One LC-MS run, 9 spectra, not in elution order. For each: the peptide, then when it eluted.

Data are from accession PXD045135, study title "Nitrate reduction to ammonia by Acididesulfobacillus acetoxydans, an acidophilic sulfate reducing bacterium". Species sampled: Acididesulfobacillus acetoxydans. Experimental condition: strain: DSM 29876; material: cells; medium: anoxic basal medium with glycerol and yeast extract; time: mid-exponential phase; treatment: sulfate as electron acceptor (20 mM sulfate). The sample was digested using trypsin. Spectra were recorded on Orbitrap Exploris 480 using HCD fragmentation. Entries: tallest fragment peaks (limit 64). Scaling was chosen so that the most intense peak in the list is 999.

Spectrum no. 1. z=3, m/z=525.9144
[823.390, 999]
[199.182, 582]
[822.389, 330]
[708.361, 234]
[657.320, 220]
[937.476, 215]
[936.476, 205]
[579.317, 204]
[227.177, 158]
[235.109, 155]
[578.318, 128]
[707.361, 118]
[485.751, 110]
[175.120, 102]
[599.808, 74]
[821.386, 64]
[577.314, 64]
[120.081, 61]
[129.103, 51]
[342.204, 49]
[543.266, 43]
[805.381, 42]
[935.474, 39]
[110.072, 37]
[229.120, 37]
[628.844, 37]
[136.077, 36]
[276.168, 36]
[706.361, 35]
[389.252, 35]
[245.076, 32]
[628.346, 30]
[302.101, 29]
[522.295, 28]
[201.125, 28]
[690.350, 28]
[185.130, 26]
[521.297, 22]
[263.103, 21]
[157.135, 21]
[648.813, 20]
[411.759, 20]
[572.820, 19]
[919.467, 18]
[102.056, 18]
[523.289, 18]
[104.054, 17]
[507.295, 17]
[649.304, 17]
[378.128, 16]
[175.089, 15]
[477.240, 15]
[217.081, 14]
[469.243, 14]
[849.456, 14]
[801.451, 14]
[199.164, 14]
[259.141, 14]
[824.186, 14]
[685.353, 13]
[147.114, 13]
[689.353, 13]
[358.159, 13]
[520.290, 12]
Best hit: DFDLDEREMLHR
Confidence in the match: 0.99
Alternatives: none
Explained peaks: 175.120 is y1 | 685.353 is y5 | 485.751 is y7 2+ | 543.266 is y8 2+ | 599.808 is y9 2+ | 657.320 is y10 2+ | 263.103 is b2 | 378.128 is b3 | 477.240 is y7-NH3 2+ | 648.813 is y10-NH3 2+ | 235.109 is a2 | 102.056 is E immonium | 104.054 is M immonium | 110.072 is H immonium | 120.081 is F immonium
RT (min): 23.1

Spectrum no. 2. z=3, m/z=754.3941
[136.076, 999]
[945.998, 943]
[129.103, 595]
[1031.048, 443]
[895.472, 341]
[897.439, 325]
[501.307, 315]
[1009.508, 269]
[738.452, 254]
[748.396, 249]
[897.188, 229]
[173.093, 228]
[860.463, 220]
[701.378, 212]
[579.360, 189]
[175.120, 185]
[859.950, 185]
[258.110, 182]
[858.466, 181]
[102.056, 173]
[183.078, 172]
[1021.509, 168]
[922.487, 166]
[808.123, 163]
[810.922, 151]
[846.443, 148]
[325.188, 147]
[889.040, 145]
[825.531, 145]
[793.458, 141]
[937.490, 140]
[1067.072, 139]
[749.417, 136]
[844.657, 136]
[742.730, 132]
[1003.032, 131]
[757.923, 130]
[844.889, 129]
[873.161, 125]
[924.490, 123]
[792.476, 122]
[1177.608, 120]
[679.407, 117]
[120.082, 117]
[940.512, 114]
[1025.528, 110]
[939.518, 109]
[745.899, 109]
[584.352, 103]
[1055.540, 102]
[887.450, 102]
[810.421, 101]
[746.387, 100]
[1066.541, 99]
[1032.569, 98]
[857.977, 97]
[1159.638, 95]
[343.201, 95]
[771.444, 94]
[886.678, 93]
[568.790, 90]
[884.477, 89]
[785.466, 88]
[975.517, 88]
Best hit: EAGLTAVERDTYYNVIKRY
Confidence in the match: 0.99
Alternatives: none
Explained peaks: 579.360 is y4 | 792.476 is y6 | 745.899 is y11 2+ | 810.421 is y12 2+ | 859.950 is y13 2+ | 895.472 is y14 2+ | 945.998 is y15 2+ | 1031.048 is y17 2+ | 258.110 is b3 | 937.490 is y15-NH3 2+ | 183.078 is b2-H2O | 102.056 is a1 | 173.093 is a2 | 748.396 is p-H2O 3+ | 343.201 is int. AGLT | 136.076 is Y immonium | 810.922 is y12 2+ 13C
RT (min): 29.7

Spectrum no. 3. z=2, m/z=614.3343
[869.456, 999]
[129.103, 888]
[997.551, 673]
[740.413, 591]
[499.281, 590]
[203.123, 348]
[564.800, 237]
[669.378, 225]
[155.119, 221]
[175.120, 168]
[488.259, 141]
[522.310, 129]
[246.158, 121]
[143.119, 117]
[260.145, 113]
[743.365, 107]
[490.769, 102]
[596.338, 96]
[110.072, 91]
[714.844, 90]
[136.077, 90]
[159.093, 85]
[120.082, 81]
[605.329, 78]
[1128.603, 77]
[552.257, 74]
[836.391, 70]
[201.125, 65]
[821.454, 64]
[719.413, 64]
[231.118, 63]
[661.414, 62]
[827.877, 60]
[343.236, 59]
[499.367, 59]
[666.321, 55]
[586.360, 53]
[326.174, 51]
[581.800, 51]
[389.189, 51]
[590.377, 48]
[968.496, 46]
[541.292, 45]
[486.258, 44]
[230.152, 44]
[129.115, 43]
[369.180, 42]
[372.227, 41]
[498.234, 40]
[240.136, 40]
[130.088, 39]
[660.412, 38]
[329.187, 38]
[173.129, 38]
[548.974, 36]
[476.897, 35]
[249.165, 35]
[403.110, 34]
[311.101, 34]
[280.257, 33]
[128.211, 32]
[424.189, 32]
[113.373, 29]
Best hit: VMKEAFYIAR
Confidence in the match: 0.99
Alternatives: none
Explained peaks: 175.120 is y1 | 246.158 is y2 | 522.310 is y4 | 669.378 is y5 | 740.413 is y6 | 869.456 is y7 | 997.551 is y8 | 499.281 is y8 2+ | 1128.603 is y9 | 564.800 is y9 2+ | 231.118 is b2 | 488.259 is b4 | 490.769 is y8-NH3 2+ | 541.292 is b5-H2O | 203.123 is a2 | 605.329 is p-H2O 2+ | 260.145 is int. MK | 389.189 is int. MKE | 120.082 is F immonium | 129.115 is R immonium | 136.077 is Y immonium
RT (min): 19.7

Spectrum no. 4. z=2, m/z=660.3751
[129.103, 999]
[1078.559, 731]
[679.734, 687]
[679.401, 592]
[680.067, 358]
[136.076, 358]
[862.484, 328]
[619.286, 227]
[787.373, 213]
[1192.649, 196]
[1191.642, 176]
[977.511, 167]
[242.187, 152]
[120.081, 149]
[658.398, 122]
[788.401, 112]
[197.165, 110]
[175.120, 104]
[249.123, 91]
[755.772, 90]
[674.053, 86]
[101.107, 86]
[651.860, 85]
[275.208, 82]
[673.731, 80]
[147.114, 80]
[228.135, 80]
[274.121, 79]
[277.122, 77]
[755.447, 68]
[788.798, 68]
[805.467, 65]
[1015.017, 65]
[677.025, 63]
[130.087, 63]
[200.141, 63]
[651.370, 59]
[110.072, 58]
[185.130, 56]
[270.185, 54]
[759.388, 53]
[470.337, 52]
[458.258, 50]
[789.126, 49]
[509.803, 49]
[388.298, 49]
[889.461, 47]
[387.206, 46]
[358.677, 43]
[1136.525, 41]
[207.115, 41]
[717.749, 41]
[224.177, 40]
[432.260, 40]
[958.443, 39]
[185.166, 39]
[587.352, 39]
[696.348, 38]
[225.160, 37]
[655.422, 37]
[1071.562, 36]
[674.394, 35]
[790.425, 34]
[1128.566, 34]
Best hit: KITDGFAEILGR
Confidence in the match: 0.99
Alternatives: none
Explained peaks: 175.120 is y1 | 587.352 is y5 | 658.398 is y6 | 805.467 is y7 | 862.484 is y8 | 977.511 is y9 | 1078.559 is y10 | 1191.642 is y11 | 242.187 is b2 | 458.258 is b4 | 224.177 is b2-H2O | 225.160 is b2-NH3 | 101.107 is a1 | 651.370 is p-H2O 2+ | 651.860 is p-NH3 2+ | 120.081 is F immonium | 1192.649 is y11 13C
Looks chimeric with: RFEADPAYADFATM(+15.99)MVK/3 at m/z 660.31, with 147.114 is y1 | 619.286 is b5 | 696.348 is y6 | 787.373 is b7 | 958.443 is y8
RT (min): 29.3

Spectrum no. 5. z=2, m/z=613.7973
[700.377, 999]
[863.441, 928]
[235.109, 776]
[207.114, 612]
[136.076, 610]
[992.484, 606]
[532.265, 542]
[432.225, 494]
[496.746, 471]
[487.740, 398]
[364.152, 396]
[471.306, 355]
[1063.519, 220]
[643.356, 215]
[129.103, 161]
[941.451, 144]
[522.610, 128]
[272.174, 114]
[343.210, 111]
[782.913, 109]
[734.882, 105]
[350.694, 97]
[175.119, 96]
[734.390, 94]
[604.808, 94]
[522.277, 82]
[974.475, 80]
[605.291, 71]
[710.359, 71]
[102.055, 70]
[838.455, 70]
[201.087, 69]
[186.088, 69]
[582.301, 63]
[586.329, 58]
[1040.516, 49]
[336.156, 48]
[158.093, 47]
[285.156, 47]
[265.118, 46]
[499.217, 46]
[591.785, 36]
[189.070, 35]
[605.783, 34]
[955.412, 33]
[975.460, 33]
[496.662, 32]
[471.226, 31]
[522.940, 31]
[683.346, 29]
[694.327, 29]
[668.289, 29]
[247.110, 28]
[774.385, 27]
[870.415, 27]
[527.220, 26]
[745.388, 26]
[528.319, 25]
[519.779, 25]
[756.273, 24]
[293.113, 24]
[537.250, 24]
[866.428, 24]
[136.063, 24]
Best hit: YAEYGGDKAPR
Confidence in the match: 0.99
Alternatives: none
Explained peaks: 175.119 is y1 | 272.174 is y2 | 343.210 is y3 | 471.306 is y4 | 586.329 is y5 | 643.356 is y6 | 700.377 is y7 | 350.694 is y7 2+ | 863.441 is y8 | 432.225 is y8 2+ | 992.484 is y9 | 496.746 is y9 2+ | 1063.519 is y10 | 532.265 is y10 2+ | 235.109 is b2 | 364.152 is b3 | 527.220 is b4 | 955.412 is b9 | 158.093 is y1-NH3 | 285.156 is y5-NH3 2+ | 683.346 is y7-NH3 | 974.475 is y9-H2O | 975.460 is y9-NH3 | 487.740 is y9-H2O 2+ | 207.114 is a2 | 336.156 is a3 | 499.217 is a4 | 201.087 is int. AE | 265.118 is int. EY-CO | 293.113 is int. EY | 102.055 is E immonium | 136.076 is Y immonium
RT (min): 7.1

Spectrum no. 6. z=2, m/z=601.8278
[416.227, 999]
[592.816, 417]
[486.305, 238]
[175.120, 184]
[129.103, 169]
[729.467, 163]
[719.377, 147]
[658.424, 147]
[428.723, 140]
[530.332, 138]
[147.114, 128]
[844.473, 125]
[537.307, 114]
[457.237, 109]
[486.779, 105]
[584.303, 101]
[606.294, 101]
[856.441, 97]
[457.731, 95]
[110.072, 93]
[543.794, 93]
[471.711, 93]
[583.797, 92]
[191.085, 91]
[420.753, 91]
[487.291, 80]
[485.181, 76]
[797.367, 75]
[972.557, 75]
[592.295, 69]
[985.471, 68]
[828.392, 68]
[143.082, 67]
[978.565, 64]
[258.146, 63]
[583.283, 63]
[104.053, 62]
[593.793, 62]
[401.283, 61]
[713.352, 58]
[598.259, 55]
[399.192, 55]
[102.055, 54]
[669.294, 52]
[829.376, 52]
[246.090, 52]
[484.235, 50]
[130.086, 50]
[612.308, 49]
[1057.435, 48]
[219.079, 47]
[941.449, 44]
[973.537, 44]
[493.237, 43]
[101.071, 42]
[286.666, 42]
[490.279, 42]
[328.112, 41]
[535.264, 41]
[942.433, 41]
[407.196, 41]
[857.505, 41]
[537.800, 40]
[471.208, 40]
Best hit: ETDQAKELLR
Confidence in the match: 0.99
Alternatives: none
Explained peaks: 175.120 is y1 | 401.283 is y3 | 530.332 is y4 | 658.424 is y5 | 729.467 is y6 | 857.505 is y7 | 972.557 is y8 | 486.779 is y8 2+ | 537.307 is y9 2+ | 420.753 is y7-NH3 2+ | 328.112 is b3-H2O | 102.055 is a1 | 592.816 is p-H2O 2+ | 101.071 is Q immonium
Looks chimeric with: SMEHLAQMEK/2 at m/z 602.28, with 147.114 is y1 | 219.079 is b2 | 407.196 is y3 | 485.181 is b4 | 606.294 is y5 | 719.377 is y6 | 797.367 is b7 | 856.441 is y7
RT (min): 11.5

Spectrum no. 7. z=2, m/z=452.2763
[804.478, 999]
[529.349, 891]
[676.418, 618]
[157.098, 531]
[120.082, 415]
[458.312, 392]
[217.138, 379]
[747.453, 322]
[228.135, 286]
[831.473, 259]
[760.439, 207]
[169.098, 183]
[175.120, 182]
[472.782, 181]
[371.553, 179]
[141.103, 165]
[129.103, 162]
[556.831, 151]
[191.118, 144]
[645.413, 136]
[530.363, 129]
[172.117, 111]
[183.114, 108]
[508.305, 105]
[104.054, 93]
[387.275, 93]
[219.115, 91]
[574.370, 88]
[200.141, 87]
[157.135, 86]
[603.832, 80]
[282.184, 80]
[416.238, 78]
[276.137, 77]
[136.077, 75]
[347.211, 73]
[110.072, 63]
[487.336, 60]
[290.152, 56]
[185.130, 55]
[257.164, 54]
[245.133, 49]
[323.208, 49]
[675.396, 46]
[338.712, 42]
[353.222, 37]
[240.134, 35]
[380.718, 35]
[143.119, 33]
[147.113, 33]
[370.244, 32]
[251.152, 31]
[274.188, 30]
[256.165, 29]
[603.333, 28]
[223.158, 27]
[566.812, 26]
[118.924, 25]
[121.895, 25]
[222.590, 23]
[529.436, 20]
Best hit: VGAFAAIVR
Confidence in the match: 0.99
Alternatives: none
Explained peaks: 175.120 is y1 | 274.188 is y2 | 387.275 is y3 | 458.312 is y4 | 529.349 is y5 | 676.418 is y6 | 338.712 is y6 2+ | 747.453 is y7 | 804.478 is y8 | 157.098 is b2 | 228.135 is b3 | 257.164 is y2-NH3 | 370.244 is y3-NH3 | 129.103 is a2 | 200.141 is a3 | 157.135 is int. AI-CO | 185.130 is int. AI | 191.118 is int. AF-CO | 219.115 is int. AF | 256.165 is int. AAI | 276.137 is int. GAF | 290.152 is int. AFA | 120.082 is F immonium
Looks chimeric with: MLPALADASALKR/3 at m/z 452.93, with 245.133 is b2 | 487.336 is y4 | 574.370 is y5 | 760.439 is y7 | 831.473 is y8
RT (min): 23.4

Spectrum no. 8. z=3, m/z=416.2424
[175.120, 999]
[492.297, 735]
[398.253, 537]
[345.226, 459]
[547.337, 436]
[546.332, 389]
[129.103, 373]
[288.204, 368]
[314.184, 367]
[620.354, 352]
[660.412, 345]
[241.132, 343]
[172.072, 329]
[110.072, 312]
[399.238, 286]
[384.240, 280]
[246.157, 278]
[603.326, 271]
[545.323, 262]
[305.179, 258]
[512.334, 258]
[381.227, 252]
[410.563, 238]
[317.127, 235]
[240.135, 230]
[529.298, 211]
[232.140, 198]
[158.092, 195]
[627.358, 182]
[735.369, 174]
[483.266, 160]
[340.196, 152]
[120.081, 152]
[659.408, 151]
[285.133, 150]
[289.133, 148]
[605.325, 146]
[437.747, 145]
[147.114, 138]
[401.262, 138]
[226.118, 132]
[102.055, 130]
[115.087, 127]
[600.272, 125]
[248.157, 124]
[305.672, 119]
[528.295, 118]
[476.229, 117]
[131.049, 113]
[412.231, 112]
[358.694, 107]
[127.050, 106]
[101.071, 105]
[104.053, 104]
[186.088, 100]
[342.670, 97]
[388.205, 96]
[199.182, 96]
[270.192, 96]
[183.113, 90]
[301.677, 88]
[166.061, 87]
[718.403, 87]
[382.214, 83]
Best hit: RLNKDQFVAR
Confidence in the match: 0.99
Alternatives: none
Explained peaks: 175.120 is y1 | 246.157 is y2 | 345.226 is y3 | 492.297 is y4 | 620.354 is y5 | 735.369 is y6 | 270.192 is b2 | 384.240 is b3 | 512.334 is b4 | 627.358 is b5 | 314.184 is b5 2+ | 158.092 is y1-NH3 | 603.326 is y5-NH3 | 248.157 is b4-NH3 2+ | 305.179 is b5-H2O 2+ | 305.672 is b5-NH3 2+ | 528.295 is b9-NH3 2+ | 410.563 is p-NH3 3+ | 101.071 is Q immonium | 120.081 is F immonium
RT (min): 8.8

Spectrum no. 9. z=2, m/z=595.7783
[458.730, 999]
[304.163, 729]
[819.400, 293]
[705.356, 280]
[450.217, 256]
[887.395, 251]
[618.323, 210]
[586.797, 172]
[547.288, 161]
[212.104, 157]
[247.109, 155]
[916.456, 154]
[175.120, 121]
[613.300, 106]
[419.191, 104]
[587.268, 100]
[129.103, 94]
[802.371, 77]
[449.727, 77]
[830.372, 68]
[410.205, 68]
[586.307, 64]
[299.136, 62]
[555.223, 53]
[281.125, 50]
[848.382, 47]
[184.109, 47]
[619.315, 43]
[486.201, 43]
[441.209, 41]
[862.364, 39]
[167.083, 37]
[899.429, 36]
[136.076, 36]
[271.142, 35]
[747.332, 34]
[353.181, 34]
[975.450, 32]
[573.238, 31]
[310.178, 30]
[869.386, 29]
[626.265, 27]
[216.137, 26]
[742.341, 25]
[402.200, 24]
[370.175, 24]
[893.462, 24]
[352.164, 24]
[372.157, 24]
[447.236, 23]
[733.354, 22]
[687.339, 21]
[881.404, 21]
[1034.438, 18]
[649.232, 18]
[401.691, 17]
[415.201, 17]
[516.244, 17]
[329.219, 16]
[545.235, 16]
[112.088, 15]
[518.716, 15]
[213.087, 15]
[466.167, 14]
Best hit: (-17.03)-QYPNSAKDER
Confidence in the match: 0.99
Alternatives: none
Explained peaks: 175.120 is y1 | 304.163 is y2 | 419.191 is y3 | 547.288 is y4 | 618.323 is y5 | 705.356 is y6 | 353.181 is y6 2+ | 819.400 is y7 | 410.205 is y7 2+ | 916.456 is y8 | 458.730 is y8 2+ | 372.157 is b3 | 486.201 is b4 | 573.238 is b5 | 887.395 is b8 | 802.371 is y7-NH3 | 401.691 is y7-NH3 2+ | 899.429 is y8-NH3 | 449.727 is y8-H2O 2+ | 450.217 is y8-NH3 2+ | 555.223 is b5-H2O | 626.265 is b6-H2O | 869.386 is b8-H2O | 247.109 is a2 | 545.235 is a5 | 587.268 is p-NH3 2+ | 184.109 is int. PN-CO | 212.104 is int. PN | 281.125 is int. PNS-H2O | 299.136 is int. PNS | 370.175 is int. PNSA | 402.200 is int. SAKD | 613.300 is int. PNSAKD | 112.088 is R-NH3 immonium | 136.076 is Y immonium
RT (min): 7.9